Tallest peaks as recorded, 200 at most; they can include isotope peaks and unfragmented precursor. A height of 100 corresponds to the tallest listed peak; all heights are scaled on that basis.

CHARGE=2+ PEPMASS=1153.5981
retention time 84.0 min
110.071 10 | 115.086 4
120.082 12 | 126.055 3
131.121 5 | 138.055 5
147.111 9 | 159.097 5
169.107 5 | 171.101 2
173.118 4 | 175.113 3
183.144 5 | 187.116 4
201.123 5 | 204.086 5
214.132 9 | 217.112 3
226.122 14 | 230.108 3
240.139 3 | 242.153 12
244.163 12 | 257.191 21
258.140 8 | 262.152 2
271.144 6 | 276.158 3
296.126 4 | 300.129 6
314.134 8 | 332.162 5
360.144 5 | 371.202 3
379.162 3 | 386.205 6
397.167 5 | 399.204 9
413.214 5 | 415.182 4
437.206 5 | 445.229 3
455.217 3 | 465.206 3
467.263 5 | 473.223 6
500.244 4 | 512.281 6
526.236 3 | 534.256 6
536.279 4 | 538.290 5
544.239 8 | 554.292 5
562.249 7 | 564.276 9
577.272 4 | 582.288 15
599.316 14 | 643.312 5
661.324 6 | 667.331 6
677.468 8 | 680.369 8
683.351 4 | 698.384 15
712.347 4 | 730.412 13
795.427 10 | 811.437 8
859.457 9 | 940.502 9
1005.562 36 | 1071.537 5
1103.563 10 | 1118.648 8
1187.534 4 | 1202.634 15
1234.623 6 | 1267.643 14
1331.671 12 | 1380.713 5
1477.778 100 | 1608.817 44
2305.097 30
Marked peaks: y1 147.111, internal SL 201.123, y2 276.158, internal GQN 300.129, internal PIC[+45.9877] 360.144, internal SLGQ 386.205, internal LGQN 413.214, b5-H2O 467.263, internal PIC[+45.9877]L 473.223, y4 538.290, b6-NH3 582.288, b6 599.316, y5 667.331, b7-H2O 680.369, b7 698.384, internal PLKEYV 730.412, y6 795.427, b15-H2O++ 811.437, y8 1005.562, b19-H2O++ 1071.537, y9 1118.648, y10 1267.643, y12 1477.778, y13 1608.817
Best candidate: VSLGQNVMPIC[+45.9877]LPLKEYVEK, 0.99
Chemical formula: C103H172N24O29S3; Precursor mass error: -2.9 ppm; Intensity explained: 46%; Bonds covered: 11 of 19; Neutral mass: 2305.182 Da

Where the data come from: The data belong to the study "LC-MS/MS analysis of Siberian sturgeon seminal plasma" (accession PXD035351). The sample is from Acipenser baerii. Proteomic characterisation of seminal plasma from mature male Siberian sturgeon after hormone-induced spermiation, combining gel-free LC-MS/MS with 2DE and blue native/SDS-PAGE. There are no experimental groups; six males were sampled and each sample was acquired over several MS1 scan ranges. Conditions of this sample: material: seminal plasma; treatment: LH-RH injection. Cleavage enzyme: trypsin. The peptides were measured on Orbitrap Exploris 480.